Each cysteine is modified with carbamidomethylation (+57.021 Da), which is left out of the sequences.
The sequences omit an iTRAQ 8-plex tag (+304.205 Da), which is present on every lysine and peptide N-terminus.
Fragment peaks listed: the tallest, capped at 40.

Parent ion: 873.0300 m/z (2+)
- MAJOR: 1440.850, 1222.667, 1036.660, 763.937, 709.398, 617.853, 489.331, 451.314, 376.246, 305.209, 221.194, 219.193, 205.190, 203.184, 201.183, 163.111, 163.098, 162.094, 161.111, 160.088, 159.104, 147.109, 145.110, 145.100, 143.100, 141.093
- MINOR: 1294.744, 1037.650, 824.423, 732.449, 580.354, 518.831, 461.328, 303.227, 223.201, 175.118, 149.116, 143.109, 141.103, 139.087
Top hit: ALKDEEK - 99%
Mods: only the fixed ones
Chemical formula: C56[13C]21H133N18[15N]3O23
Precursor mass error: -2.5 ppm
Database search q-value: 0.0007
Observed mass: 1744.045 Da
Residues the ladder does not order: none
Ions assigned:
* 305.21 = whole tag
* 376.25 = b1
* 451.31 = y1
* 489.33 = b2
* 518.83 = b4++
* 580.35 = y2
* 709.40 = y3
* 824.42 = y4
* 1036.66 = b4
* 1294.74 = b6

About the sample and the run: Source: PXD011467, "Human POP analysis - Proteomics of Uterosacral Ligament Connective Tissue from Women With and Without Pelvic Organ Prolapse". The sample analysed here came from Homo sapiens. Sample details: material: uterosacral ligament connective tissue. The digest was prepared with trypsin. Tandem mass spectra were obtained on Q Exactive.